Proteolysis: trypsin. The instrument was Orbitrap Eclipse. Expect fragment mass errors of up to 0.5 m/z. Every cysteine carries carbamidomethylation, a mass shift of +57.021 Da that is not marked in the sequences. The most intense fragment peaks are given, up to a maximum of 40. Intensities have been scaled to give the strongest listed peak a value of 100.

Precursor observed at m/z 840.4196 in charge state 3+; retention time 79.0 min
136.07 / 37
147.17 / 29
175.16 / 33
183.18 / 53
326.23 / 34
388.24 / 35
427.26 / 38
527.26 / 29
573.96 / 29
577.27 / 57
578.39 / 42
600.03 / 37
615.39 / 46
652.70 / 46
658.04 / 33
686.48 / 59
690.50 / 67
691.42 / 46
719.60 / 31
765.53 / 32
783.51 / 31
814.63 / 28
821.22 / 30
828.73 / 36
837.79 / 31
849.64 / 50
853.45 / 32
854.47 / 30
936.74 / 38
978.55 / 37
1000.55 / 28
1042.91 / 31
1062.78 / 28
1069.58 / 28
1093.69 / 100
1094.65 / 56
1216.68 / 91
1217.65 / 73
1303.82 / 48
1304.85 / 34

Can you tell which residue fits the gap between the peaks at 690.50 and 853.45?
The gap amounts to 162.95; the matching residue is tyrosine (Y) at residue mass 163.06.

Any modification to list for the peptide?
Yes - oxidation on M8.

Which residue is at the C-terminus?
Lysine, written K.

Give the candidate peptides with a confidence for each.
{"KGYEVIYM(ox)TDPIDEYAVQQLK": "99%"}

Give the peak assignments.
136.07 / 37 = imm. Y
147.17 / 29 = y(1)
175.16 / 33 = b(3)^2+
183.18 / 53 = ?
326.23 / 34 = ?
388.24 / 35 = y(3)
427.26 / 38 = b(7)^2+
527.26 / 29 = ?
573.96 / 29 = ?
577.27 / 57 = b(5)
578.39 / 42 = ?
600.03 / 37 = ?
615.39 / 46 = y(5)
652.70 / 46 = y(11)^2+
658.04 / 33 = ?
686.48 / 59 = y(6)
690.50 / 67 = b(6)
691.42 / 46 = ?
719.60 / 31 = ?
765.53 / 32 = ?
783.51 / 31 = ?
814.63 / 28 = ?
821.22 / 30 = ?
828.73 / 36 = ?
837.79 / 31 = ?
849.64 / 50 = y(7)
853.45 / 32 = b(7)
854.47 / 30 = ?
936.74 / 38 = ?
978.55 / 37 = y(8)
1000.55 / 28 = b(8)
1042.91 / 31 = ?
1062.78 / 28 = ?
1069.58 / 28 = ?
1093.69 / 100 = y(9)
1094.65 / 56 = y(9) M+1
1216.68 / 91 = b(10)
1217.65 / 73 = b(10) M+1
1303.82 / 48 = y(11)
1304.85 / 34 = y(11) M+1

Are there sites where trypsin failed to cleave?
Cleavage was missed after K1, for a total of 1.